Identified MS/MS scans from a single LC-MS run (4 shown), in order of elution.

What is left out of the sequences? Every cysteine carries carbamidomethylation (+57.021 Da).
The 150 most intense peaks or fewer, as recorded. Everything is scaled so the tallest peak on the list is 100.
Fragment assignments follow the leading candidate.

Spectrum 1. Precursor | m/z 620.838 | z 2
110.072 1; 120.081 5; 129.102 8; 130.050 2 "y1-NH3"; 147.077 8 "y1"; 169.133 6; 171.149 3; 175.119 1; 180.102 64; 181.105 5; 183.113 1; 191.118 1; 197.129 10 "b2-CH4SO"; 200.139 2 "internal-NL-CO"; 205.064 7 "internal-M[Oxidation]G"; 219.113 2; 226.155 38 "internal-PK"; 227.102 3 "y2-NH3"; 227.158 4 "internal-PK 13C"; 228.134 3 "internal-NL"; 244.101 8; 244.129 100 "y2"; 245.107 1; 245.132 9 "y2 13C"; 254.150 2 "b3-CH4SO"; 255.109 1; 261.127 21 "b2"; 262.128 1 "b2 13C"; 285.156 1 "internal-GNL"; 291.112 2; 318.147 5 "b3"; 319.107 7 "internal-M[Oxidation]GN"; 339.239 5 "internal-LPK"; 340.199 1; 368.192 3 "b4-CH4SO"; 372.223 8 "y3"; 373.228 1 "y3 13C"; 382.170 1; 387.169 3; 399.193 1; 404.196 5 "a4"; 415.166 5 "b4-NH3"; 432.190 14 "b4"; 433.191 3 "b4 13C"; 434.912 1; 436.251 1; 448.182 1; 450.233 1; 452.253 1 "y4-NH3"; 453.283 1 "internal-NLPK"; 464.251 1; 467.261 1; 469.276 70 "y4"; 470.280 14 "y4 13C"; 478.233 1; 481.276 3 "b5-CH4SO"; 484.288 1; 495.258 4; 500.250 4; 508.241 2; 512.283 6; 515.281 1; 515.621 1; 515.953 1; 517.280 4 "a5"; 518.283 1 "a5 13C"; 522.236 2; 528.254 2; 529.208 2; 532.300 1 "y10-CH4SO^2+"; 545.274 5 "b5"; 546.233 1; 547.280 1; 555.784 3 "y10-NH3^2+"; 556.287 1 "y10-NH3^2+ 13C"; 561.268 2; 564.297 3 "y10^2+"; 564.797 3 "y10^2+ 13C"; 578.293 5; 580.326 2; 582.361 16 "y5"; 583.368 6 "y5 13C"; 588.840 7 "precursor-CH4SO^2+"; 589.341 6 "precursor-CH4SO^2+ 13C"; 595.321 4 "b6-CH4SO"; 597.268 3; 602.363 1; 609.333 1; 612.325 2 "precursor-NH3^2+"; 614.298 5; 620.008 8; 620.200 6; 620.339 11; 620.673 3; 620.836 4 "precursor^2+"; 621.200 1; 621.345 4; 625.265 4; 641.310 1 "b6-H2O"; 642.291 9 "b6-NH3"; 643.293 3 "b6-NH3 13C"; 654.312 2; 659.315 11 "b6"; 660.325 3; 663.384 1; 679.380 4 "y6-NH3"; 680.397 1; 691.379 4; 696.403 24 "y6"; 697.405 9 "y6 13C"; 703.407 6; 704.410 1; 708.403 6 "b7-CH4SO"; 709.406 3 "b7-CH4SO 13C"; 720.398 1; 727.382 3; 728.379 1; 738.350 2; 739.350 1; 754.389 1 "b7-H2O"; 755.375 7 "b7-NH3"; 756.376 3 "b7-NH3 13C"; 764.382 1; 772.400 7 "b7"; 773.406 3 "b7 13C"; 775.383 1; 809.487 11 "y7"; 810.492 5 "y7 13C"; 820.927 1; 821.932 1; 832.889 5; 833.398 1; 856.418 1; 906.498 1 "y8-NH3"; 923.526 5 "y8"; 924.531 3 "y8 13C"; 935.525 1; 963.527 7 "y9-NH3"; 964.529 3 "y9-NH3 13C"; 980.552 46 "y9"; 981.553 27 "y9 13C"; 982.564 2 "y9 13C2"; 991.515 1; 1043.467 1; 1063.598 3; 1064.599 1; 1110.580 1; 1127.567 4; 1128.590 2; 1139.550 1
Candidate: IM[Oxidation]GNLNLPKPQ (99%)
Bond coverage: 10 of 10
Observed mass: 1239.661 Da

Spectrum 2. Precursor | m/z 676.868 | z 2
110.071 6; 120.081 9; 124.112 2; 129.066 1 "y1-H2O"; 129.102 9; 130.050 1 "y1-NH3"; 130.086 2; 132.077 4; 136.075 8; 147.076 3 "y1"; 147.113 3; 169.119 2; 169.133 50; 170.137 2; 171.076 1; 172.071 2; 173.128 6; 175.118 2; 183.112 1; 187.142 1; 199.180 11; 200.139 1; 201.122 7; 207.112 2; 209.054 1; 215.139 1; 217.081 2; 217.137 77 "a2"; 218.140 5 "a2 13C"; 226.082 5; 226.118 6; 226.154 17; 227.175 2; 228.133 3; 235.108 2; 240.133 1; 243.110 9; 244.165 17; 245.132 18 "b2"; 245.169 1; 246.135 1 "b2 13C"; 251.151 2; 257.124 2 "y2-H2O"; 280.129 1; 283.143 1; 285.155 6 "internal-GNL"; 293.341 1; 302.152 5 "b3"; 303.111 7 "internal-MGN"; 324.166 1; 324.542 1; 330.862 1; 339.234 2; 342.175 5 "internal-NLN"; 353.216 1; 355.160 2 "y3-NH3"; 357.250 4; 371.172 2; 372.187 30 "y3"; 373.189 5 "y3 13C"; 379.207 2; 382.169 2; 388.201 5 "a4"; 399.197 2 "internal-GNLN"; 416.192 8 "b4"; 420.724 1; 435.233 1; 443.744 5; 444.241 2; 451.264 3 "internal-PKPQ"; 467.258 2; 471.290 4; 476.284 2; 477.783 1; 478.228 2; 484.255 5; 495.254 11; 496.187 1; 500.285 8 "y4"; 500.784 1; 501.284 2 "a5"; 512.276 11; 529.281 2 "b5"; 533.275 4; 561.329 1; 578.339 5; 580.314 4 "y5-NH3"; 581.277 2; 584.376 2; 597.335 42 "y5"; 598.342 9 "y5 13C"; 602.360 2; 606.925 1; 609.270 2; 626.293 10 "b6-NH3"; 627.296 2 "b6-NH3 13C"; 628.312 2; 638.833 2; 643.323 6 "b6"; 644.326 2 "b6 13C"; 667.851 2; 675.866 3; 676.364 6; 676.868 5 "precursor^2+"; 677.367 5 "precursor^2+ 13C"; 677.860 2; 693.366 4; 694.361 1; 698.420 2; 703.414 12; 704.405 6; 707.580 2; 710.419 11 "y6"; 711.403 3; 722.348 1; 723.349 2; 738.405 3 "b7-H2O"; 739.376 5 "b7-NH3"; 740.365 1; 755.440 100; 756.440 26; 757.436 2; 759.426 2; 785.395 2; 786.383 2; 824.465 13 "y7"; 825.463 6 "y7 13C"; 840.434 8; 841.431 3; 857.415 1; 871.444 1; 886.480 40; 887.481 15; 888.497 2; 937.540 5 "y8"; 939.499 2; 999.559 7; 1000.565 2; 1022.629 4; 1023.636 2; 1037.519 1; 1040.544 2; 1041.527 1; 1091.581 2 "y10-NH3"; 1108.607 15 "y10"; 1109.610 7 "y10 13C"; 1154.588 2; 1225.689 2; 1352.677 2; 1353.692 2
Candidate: IMGNLNLPKPQQ (99%)
Bond coverage: 9 of 11
Observed mass: 1351.721 Da

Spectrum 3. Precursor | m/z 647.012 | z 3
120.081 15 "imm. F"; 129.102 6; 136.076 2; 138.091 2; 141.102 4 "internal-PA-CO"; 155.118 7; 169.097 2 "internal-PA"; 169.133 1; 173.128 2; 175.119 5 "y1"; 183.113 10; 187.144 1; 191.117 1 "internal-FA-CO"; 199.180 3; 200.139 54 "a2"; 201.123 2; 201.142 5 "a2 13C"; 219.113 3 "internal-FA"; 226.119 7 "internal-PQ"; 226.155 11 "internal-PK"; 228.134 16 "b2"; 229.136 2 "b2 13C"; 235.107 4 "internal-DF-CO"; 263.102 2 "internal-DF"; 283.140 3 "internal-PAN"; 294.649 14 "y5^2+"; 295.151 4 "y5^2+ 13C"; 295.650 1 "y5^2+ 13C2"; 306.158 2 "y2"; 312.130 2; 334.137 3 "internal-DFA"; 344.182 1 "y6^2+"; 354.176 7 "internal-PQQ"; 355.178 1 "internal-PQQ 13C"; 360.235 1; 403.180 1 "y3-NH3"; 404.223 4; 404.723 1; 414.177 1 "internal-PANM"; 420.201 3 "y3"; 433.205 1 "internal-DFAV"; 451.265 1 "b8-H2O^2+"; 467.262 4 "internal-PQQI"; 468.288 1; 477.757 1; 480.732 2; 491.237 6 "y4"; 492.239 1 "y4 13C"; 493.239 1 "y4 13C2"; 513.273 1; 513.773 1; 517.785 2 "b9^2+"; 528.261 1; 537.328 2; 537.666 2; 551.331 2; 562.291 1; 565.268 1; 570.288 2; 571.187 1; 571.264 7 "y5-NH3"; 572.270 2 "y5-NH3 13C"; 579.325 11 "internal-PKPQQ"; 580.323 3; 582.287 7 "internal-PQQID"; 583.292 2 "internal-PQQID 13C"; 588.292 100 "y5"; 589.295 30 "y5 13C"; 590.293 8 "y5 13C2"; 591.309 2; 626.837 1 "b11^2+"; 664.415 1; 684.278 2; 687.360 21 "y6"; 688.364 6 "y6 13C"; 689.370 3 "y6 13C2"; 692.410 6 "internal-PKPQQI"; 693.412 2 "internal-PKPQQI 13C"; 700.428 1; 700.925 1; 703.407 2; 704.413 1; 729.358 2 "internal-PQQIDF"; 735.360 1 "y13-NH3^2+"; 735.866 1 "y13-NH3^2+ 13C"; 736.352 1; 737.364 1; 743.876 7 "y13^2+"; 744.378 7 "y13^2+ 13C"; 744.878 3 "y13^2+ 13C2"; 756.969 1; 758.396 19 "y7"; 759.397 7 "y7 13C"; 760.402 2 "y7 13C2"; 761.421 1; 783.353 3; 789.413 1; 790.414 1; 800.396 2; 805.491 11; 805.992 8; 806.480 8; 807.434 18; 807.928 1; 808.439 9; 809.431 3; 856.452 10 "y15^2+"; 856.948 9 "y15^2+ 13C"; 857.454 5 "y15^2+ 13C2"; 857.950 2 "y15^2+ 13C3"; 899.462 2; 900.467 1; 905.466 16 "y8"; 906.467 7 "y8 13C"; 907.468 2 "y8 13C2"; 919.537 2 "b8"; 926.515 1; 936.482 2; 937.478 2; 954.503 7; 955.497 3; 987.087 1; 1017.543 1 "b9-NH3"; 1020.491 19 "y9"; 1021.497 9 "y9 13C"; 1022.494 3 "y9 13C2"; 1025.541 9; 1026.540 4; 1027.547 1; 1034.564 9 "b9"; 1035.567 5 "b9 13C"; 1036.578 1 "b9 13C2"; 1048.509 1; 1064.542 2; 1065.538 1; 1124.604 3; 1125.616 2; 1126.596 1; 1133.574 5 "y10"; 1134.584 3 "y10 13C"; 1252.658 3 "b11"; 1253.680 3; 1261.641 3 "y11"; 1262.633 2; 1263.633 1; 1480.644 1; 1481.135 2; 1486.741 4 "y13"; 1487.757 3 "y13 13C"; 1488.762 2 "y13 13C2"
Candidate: NLPKPQQIDFAVPANMR (99%)
Bond coverage: 13 of 16
Observed mass: 1938.014 Da

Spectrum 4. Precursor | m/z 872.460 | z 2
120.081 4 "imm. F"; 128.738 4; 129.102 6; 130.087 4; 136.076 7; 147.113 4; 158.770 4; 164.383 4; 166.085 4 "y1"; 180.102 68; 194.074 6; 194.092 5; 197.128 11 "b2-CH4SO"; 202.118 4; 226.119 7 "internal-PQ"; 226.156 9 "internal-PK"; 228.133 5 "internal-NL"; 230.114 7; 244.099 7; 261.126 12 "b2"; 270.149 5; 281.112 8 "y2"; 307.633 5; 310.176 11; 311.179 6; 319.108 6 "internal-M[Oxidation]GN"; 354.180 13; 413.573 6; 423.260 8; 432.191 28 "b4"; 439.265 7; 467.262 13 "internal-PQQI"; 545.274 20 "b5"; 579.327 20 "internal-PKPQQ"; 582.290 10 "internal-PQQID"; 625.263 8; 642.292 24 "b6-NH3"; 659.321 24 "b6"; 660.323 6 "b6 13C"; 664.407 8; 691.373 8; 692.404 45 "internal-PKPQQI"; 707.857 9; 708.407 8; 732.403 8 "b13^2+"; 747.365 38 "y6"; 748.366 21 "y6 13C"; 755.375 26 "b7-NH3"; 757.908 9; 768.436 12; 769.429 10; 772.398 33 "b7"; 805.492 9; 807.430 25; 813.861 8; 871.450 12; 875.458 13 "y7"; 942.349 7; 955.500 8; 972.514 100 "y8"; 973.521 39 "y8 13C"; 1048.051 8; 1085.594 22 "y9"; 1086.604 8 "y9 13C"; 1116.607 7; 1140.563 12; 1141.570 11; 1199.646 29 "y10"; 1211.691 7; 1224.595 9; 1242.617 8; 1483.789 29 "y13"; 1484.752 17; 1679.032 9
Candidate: IM[Oxidation]GNLNLPKPQQIDF (99%)
Bond coverage: 9 of 14
Observed mass: 1742.905 Da

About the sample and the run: Biological source: Homo sapiens. Peptides were fragmented with HCD.